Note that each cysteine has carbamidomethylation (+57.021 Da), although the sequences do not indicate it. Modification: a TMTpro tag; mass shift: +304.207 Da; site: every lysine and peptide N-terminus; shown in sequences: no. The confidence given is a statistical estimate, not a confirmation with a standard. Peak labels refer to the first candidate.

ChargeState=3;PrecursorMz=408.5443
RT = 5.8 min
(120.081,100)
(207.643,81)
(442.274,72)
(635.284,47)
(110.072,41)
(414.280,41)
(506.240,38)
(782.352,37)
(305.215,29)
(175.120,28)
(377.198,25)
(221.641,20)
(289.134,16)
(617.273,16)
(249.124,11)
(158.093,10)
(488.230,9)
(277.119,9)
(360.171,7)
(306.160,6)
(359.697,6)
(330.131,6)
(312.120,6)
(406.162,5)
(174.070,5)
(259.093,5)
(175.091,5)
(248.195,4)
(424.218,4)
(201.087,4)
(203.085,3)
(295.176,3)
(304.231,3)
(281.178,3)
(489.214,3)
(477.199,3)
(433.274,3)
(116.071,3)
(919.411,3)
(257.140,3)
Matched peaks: 175.120 -> y1; 306.160 -> y2; 377.198 -> y3; 506.240 -> y4; 635.284 -> y5; 782.352 -> y6; 442.274 -> b1; 221.641 -> b1^2; 295.176 -> b2^2; 359.697 -> b3^2; 424.218 -> b4^2; 158.093 -> y1-NH3; 289.134 -> y2-NH3; 360.171 -> y3-NH3; 488.230 -> y4-H2O; 489.214 -> y4-NH3; 617.273 -> y5-H2O; 414.280 -> a1; 175.091 -> int AM-CO; 201.087 -> int EA; 203.085 -> int AM; 249.124 -> int FE-CO; 259.093 -> int EE; 277.119 -> int FE; 312.120 -> int EEA-H2O; 330.131 -> int EEA; 406.162 -> int FEE; 477.199 -> int FEEA; 110.072 -> immonium H; 120.081 -> immonium F; 305.215 -> tag ion
Candidates, best first: {"HFEEAMR": "very strong"}
Modified residues: only the fixed ones
Formula: C47[13C]7H83N13[15N]2O15S
Intensity explained: 85%
Bond coverage: 6 of 6
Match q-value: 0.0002
Species: Mus musculus

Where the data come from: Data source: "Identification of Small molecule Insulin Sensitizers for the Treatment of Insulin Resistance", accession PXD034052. Taxonomy: Mus musculus. The enzyme used for digestion was trypsin. Tandem mass spectra were obtained on Orbitrap Eclipse by means of HCD fragmentation.